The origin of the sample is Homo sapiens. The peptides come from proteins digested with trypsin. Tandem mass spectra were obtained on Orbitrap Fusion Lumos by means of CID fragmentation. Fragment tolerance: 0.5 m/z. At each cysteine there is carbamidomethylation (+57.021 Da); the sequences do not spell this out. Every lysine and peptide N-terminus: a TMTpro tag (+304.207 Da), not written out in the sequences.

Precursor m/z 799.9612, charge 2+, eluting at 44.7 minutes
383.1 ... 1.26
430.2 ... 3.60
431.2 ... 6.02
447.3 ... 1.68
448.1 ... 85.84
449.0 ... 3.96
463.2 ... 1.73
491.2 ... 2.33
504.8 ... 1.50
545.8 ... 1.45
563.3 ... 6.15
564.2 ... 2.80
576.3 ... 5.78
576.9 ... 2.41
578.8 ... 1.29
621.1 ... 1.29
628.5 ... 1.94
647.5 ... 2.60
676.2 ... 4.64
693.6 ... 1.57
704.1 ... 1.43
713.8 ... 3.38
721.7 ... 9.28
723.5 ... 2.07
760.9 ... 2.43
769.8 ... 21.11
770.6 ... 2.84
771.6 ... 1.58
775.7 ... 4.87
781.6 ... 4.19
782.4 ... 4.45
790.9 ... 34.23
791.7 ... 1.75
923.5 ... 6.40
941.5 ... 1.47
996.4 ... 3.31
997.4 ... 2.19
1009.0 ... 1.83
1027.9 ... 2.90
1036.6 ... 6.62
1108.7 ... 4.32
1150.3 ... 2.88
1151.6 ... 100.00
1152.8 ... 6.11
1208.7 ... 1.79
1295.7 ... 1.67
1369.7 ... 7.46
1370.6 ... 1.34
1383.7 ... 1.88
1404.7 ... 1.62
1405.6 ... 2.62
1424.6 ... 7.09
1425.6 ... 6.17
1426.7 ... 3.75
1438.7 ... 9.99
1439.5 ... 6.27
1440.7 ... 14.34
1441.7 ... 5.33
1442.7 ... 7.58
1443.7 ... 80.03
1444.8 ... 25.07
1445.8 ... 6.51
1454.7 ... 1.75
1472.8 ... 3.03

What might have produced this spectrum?
WKIDGSER, probability 99%

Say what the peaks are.
430.2: y(4)-H2O+; 431.2: y(4)-NH3+; 448.1: y(4)+; 449.0: y(4)+ iso1; 463.2: a(1)+; 491.2: b(1)+; 563.3: y(5)+; 564.2: y(5)+ iso1; 576.3: b(4)++; 676.2: y(6)+; 790.9: precursor-H2O++; 923.5: b(2)+; 1036.6: b(3)+; 1108.7: y(7)+; 1151.6: b(4)+; 1152.8: b(4)+ iso1; 1295.7: b(6)+; 1424.6: b(7)+; 1425.6: b(7)+ iso1

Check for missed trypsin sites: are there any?
The missed-cleavage count is 1, with no cut after K2.

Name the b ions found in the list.
b1, b2, b3, b4, b6 and b7.

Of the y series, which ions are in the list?
y4, y5, y6 and y7.